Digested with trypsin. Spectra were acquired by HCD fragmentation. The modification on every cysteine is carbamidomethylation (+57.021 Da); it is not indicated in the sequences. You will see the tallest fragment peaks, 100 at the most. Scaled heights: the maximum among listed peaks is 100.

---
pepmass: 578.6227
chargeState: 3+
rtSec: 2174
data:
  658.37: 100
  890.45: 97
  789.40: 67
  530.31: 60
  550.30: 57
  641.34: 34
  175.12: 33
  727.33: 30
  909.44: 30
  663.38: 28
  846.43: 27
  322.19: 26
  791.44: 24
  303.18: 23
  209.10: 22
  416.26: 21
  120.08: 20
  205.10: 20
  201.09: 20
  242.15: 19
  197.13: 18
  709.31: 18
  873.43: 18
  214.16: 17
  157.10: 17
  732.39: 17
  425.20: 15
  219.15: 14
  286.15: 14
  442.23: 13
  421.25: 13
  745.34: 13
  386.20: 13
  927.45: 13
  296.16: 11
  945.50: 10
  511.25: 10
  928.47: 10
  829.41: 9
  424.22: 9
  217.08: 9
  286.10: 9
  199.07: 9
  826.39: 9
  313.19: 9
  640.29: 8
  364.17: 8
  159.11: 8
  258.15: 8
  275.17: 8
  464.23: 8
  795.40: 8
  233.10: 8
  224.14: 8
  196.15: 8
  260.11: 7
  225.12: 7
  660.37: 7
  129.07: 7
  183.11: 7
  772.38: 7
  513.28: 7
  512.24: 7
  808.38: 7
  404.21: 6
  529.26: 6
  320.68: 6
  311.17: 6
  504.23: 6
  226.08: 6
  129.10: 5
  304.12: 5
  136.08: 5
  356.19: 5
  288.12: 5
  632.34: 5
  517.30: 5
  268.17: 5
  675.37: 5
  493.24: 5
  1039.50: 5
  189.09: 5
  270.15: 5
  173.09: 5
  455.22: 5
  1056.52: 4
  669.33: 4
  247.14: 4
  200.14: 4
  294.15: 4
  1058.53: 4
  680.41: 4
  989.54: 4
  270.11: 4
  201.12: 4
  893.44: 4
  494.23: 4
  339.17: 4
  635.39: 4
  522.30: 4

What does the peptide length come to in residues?
Length: 15 residues.

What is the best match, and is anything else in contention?
QLAESESVTMQNLQR
ID confidence: confident, 99%
Close rivals: none

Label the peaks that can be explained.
{"658.37": "y5", "890.45": "y7", "789.40": "y6", "530.31": "y4", "641.34": "y5-NH3", "175.12": "y1", "727.33": "b7-H2O", "303.18": "y2", "416.26": "y3", "205.10": "TM-CO internal", "201.09": "AE internal", "242.15": "b2", "873.43": "y7-NH3", "214.16": "a2", "425.20": "b4-NH3", "286.15": "y2-NH3", "442.23": "b4", "745.34": "b7", "927.45": "b9-H2O", "296.16": "b3-NH3", "511.25": "b5-H2O", "424.22": "b4-H2O", "217.08": "ES internal", "286.10": "SES-H2O internal", "199.07": "ES-H2O internal", "826.39": "b8-H2O", "313.19": "b3", "640.29": "b6-H2O", "233.10": "TM internal", "224.14": "b2-H2O", "260.11": "MQ internal", "225.12": "b2-NH3", "183.11": "VT-H2O internal", "772.38": "y6-NH3", "513.28": "y4-NH3", "529.26": "b5", "304.12": "SES internal", "356.19": "QNL internal", "288.12": "AES internal", "189.09": "ES-CO internal", "173.09": "AE-CO internal", "270.11": "AES-H2O internal", "201.12": "VT internal"}
Likely co-fragmented peptide: AHLVEIQVNGGTIEQK [z=3] - b2 209.10, y2 275.17, b3 322.19, y3 404.21, b4 421.25, y4 517.30, b5 550.30, b6 663.38, y6 675.37, y7 732.39, y8 846.43, y9 945.50